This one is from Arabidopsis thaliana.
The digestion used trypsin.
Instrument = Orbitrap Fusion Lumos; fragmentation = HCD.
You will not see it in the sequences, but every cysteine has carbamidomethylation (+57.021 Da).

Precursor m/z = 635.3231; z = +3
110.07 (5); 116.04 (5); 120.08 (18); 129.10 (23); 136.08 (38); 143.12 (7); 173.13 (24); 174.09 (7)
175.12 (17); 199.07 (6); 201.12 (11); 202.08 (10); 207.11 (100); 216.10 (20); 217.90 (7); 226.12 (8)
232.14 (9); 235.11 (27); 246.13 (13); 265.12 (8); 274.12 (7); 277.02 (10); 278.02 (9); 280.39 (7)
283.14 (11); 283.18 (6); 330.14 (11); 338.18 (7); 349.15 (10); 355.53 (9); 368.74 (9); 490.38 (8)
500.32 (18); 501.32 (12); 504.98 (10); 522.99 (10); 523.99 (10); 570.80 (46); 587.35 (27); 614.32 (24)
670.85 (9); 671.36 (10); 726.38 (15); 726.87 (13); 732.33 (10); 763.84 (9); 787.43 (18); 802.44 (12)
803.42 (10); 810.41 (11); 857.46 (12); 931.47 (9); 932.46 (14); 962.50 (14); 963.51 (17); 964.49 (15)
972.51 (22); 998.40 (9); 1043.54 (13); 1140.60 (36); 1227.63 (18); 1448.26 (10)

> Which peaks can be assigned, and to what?
imm F (120.08), y1-H2O (129.10), internal-LS-CO (173.13), internal-NS-CO (174.09), internal-LS (201.12), internal-NS (202.08), a2 (207.11), internal-SQ (216.10), internal-PQ (226.12), b2 (235.11), internal-PAN (283.14), internal-NSQ (330.14), b3 (349.15), y4 (500.32), y11^2 (570.80), y5 (587.35), y12^2 (614.32), y13^2 (670.85), y14-NH3^2 (726.38), y7 (787.43), b9 (932.46), y9 (972.51), y10 (1043.54), y11 (1140.60), y12 (1227.63)

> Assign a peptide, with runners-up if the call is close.
- SFNSQLSPANAAESPQKK (confidence 99%)

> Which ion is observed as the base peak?
m/z 207.11 is labelled a2, which refers to the first 2 residues (SF), charge 1+, minus CO.

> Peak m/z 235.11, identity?
m/z 235.11 is identified as b2, representing the first 2 residues (SF), charge 1+.

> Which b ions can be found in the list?
b2, b3 and b9.

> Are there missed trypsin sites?
1 altogether: after K17.